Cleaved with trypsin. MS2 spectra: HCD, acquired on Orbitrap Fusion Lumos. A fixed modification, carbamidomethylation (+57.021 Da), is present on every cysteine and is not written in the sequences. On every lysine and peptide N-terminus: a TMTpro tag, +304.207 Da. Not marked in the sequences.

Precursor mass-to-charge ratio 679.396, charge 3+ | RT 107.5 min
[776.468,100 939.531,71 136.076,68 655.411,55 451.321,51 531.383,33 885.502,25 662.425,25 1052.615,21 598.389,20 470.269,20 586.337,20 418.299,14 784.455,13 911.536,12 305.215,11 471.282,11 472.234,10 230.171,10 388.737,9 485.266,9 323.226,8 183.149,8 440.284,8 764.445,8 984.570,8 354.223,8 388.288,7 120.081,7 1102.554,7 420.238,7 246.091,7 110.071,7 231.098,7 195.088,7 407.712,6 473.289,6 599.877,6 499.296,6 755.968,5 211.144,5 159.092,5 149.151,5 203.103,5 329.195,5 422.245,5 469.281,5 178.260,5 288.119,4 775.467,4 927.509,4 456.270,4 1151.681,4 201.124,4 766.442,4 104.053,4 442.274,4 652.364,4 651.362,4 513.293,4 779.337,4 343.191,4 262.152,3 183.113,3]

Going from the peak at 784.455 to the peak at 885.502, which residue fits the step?
Gap 101.047: threonine (T), residue mass 101.048.

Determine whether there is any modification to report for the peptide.
Modifications to report: none.

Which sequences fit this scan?
#1 LIMNYLVTEGFK - near certain, 99%

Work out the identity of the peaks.
b4 776.468
b5 939.531
immonium Y 136.076
y3 655.411
y1 451.321
b2 531.383
y5 885.502
b3 662.425
b6 1052.615
y2 598.389
b1 418.299
y4 784.455
a5 911.536
tag ion 305.215
y6 984.570
immonium F 120.081
int MN 246.091
int TE 231.098
int TE-CO 203.103
int TEG 288.119
b7 1151.681
int VT 201.124
y4-H2O 766.442
immonium M 104.053
int VT-H2O 183.113